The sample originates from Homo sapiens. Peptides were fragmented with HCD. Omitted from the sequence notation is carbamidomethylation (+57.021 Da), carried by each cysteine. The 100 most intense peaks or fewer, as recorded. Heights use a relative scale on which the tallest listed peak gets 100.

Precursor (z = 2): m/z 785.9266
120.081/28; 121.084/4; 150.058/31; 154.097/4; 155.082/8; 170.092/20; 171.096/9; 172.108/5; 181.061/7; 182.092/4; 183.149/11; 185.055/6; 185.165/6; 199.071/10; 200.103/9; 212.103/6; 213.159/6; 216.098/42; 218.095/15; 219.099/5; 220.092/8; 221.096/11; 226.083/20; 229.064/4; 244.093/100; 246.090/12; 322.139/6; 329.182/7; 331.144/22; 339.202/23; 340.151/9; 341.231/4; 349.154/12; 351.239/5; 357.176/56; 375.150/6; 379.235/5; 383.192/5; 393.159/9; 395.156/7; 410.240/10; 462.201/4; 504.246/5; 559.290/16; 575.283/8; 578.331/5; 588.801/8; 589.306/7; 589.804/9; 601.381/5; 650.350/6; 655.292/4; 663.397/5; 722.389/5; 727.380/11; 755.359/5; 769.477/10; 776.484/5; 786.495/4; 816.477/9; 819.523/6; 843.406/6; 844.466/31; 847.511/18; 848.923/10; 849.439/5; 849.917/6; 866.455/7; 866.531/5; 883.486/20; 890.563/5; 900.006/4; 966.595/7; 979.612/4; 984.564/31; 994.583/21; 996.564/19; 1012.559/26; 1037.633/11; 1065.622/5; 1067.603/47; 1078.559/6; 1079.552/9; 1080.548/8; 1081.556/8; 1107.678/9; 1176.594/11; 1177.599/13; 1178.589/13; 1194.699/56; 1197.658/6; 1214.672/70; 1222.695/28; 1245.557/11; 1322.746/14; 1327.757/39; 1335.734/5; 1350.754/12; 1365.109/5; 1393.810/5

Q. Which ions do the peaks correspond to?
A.
mz,ion
244.093,b2
1214.672,y11
357.176,b3
1194.699,a11
1067.603,y10
216.098,a2
1327.757,y12
984.564,a9
844.466,b7
150.058,y1
120.081,immonium F
1222.695,b11
1012.559,b9
339.202,internal-PIQ
331.144,y3-H2O
883.486,y8
226.083,b2-H2O
996.564,y9
559.290,y5
349.154,y3
1350.754,b12
221.096,y2
727.380,y7
410.240,internal-APIQ
816.477,a7
340.151,b3-NH3
200.103,internal-QA
575.283,b5
866.455,y8-NH3
329.182,a3
172.108,internal-QA-CO
379.235,internal-PAPI
504.246,b4
578.331,internal-PAPIQA
121.084,immonium F M+1
341.231,internal-ALR

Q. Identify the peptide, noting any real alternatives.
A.
- NELFALRPAPIQAM: 99%

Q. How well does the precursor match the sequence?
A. The theoretical m/z is 785.9241, which gives an error of +3.1 ppm.

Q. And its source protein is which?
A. UDP-N-acetylglucosamine--peptide N-acetylglucosaminyltransferase 110 kDa subunit (OGT, O15294), residues 648 to 661.